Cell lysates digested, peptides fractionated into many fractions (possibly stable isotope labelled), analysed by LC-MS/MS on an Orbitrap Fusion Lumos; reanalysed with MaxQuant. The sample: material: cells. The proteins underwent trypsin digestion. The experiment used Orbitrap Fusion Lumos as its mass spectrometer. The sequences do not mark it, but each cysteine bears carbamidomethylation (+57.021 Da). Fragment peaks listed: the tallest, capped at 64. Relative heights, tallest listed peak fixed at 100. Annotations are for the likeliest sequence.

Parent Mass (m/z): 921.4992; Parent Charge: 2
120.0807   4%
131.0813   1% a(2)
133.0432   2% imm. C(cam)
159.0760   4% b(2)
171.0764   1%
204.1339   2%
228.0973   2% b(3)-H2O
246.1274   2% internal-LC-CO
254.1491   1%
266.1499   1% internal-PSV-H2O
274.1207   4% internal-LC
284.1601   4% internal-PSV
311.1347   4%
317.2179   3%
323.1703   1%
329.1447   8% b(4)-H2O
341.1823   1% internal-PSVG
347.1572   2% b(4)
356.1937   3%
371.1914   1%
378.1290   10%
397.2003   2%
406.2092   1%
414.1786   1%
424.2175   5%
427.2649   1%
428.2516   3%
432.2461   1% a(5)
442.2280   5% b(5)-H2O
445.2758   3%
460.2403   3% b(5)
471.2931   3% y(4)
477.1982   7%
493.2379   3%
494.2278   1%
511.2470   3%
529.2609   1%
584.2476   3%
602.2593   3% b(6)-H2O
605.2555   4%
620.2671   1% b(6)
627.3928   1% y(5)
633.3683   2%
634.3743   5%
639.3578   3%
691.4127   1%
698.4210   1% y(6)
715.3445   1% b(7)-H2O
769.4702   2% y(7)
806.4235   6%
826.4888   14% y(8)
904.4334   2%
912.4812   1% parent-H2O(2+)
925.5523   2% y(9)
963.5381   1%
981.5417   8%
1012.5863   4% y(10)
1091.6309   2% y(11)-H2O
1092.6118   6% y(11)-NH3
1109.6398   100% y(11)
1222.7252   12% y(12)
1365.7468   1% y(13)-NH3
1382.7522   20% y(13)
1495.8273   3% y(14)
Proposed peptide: SASTLCLPSVGAARPQVK - 0.99
Elemental formula: C78H136N24O25S
Monoisotopic mass: 1840.9829 Da
Matched intensity: 69%
Bonds covered: 12 of 17
Neutral mass: 1840.984 Da
Residues the ladder does not order: S1-A2, S3-T4, P15-K18